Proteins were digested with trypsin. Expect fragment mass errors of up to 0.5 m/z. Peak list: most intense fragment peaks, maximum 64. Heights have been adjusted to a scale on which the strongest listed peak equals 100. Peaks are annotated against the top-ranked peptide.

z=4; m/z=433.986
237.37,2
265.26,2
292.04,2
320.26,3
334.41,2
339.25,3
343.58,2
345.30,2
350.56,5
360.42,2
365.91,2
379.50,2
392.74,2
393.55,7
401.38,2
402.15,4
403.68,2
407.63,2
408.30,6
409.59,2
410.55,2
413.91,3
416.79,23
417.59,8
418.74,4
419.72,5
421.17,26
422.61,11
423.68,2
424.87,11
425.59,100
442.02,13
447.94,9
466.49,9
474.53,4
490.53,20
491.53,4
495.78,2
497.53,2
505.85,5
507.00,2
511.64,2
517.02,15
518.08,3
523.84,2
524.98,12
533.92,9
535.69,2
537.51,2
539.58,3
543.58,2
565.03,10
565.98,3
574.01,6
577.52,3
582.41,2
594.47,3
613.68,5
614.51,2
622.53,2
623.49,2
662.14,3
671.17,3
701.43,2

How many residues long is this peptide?
It has 15 residues.

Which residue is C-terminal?
It is arginine (R).

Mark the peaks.
582.41 y5; 416.79 y7 2+; 466.49 y8 2+; 517.02 y9 2+; 447.94 y12 3+; 565.03 y10-H2O 2+

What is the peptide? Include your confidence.
KTYPPNTVIHHNVGR, very strong